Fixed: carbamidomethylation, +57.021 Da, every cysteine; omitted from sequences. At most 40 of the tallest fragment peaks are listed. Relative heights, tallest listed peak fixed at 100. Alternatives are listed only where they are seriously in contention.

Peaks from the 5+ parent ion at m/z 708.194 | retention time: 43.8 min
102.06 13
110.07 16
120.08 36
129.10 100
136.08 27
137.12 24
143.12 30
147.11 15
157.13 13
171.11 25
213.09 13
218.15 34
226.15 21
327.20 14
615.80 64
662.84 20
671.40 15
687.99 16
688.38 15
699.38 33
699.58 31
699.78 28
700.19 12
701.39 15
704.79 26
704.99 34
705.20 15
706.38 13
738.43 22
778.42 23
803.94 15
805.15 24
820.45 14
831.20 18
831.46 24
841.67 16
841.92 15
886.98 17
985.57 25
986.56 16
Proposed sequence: TPKTPKGPSSVEDIKAKMQASIEKGGSLPKVEAK (confidence 60%)
Marked peaks: imm(E) 102.06, y1-H2O 129.10, y1 147.11, a2 171.11, y2 218.15, b3 327.20, b13 2+ 662.84, y6 671.40, y33 5+ 687.99, prec-NH3 5+ 704.79, prec-NH3 5+ isotope 704.99, prec-NH3 5+ 2nd isotope 705.20, y21 3+ 738.43, y17 2+ 886.98, y10 985.57, y19 2+ 986.56

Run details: The sample material stems from Homo sapiens. The sample: material: cell lysate; method: SILAC, Q Exactive; silac pair: MCF-10A vs MCF-7. Protein cleavage by trypsin. MS2 fragmentation method: HCD.